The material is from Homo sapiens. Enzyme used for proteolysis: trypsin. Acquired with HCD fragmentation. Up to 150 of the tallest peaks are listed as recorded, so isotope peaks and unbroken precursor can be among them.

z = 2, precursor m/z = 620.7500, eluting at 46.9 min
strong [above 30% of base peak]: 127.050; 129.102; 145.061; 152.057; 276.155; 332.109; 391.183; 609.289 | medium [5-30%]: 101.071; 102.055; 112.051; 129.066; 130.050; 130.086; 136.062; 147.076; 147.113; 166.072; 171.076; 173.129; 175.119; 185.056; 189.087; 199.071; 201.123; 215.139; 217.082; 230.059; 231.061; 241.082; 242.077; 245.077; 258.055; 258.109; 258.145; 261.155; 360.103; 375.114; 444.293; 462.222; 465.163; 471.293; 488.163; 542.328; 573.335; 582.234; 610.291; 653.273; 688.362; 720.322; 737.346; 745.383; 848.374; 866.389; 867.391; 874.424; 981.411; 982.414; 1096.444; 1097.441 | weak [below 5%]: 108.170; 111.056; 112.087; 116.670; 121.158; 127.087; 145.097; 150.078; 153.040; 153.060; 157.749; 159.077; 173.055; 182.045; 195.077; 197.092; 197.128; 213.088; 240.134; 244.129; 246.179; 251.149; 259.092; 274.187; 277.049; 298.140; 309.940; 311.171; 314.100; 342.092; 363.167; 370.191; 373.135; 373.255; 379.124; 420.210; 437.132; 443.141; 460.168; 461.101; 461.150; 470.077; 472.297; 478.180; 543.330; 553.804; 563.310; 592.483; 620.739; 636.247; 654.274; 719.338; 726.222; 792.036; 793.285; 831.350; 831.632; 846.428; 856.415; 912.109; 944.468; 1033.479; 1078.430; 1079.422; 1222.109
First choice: (carb)-TDDEQFADEK
Confidence: 99%
Modified residues: carbamylation on the N-terminus
Mass error: -3.0 ppm
Intensity explained: 41%
Protein: Calcium-binding protein 39-like (CAB39L, Q9H9S4)
Precursor neutral mass: 1239.485 Da
Order not shown by the fragments: none
Fragment assignments:
y5	609.289
y3	391.183
b1	145.061
y2	276.155
y1-H2O	129.102
y8	981.411
y9	1096.444
y4	462.222
y2-H2O	258.145
y1	147.113
Imm-E	102.055
y6-NH3	720.322
y1-NH3	130.086
b2-H2O	242.077
y9 iso1	1097.441
y6	737.346
b3	375.114
y8 iso1	982.414
y5 iso1	610.291
y7	866.389
DDE internal	360.103
y7-H2O	848.374
DDEQ internal	488.163
y7 iso1	867.391
Imm-Q	101.071
y9-NH3	1079.422
DEQ internal	373.135
y9-H2O	1078.430
y6-H2O	719.338
DDE-H2O internal	342.092